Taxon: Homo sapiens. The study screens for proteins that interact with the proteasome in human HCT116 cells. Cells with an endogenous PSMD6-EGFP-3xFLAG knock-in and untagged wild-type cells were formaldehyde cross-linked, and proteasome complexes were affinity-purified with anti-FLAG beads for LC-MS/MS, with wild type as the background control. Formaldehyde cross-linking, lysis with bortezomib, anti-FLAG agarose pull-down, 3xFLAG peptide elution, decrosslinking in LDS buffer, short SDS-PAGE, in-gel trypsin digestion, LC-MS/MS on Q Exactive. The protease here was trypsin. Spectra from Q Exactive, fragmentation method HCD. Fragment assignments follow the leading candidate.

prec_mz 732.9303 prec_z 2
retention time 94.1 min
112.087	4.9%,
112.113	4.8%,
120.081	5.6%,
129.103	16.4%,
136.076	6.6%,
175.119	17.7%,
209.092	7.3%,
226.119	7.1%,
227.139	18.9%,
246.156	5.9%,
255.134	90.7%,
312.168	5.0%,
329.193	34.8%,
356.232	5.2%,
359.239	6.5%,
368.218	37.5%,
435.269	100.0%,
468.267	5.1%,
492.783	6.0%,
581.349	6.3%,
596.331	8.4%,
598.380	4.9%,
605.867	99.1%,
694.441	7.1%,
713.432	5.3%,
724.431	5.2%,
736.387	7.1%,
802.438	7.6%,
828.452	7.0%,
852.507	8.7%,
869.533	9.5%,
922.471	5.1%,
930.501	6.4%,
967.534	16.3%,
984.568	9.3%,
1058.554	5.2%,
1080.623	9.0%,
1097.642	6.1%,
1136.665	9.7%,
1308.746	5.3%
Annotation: 112.087 is R-NH3 immonium, 112.113 is a1, 175.119 is y1, 227.139 is a2, 255.134 is b2, 312.168 is y3-NH3, 329.193 is y3, 356.232 is y6^2+, 368.218 is b3, 435.269 is y8^2+, 468.267 is y4-NH3, 492.783 is y9^2+, 581.349 is y5-NH3, 596.331 is b5, 598.380 is y5, 605.867 is y11^2+, 694.441 is y6-NH3, 736.387 is b7-H2O, 852.507 is y8-NH3, 869.533 is y8, 967.534 is y9-NH3, 984.568 is y9, 1080.623 is y10-NH3, 1097.642 is y10, 1136.665 is b10
Rank 1: (+26.02)-IDILDSALLRPGR
ID confidence: 0.90
Modified residues: an acetaldehyde adduct on the N-terminus | Error: +0.0 ppm | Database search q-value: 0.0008 | Source protein: 26S proteasome regulatory subunit 8 (PSMC5, P62195) | Location: 298-310 | Measured neutral mass: 1463.846 Da | Residues whose order the peaks leave open: I1-D2, S6-A7, L9-R10, P11-G12